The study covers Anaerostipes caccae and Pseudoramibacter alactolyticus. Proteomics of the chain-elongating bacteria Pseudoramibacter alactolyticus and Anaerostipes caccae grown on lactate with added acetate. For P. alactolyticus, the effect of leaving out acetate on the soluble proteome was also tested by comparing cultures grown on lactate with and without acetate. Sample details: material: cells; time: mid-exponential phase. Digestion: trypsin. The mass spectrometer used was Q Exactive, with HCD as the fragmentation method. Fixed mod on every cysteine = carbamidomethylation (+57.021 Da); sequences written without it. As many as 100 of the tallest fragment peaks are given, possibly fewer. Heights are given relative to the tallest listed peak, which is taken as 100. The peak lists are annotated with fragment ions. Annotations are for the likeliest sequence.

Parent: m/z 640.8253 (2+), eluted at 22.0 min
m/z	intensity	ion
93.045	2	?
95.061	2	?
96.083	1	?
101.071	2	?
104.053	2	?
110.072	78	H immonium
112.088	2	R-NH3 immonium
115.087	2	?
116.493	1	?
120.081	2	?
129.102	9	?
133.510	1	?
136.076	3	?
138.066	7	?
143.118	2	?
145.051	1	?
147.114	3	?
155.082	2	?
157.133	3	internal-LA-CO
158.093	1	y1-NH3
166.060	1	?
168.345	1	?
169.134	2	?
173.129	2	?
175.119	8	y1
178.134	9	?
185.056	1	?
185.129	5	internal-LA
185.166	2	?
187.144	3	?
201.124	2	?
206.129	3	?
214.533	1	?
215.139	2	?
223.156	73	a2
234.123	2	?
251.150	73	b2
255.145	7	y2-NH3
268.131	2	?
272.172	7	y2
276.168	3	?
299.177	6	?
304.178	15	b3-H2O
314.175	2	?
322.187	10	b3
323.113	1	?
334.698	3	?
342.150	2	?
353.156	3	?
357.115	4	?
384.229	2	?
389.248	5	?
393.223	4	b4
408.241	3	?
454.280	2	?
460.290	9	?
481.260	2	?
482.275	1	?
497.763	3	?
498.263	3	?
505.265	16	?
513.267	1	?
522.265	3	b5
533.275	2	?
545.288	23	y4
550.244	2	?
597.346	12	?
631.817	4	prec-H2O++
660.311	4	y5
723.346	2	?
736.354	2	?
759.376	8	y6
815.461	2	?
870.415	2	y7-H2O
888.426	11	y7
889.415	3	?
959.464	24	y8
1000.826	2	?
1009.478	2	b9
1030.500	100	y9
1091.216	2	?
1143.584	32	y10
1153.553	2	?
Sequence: HLAAEVDCLPR 0.99
Mods: only the fixed ones; Monoisotopic mass: 1279.6343 Da; Share of listed intensity explained: 74%; Protein's organism: Anaerostipes caccae; Observed mass: 1279.636 Da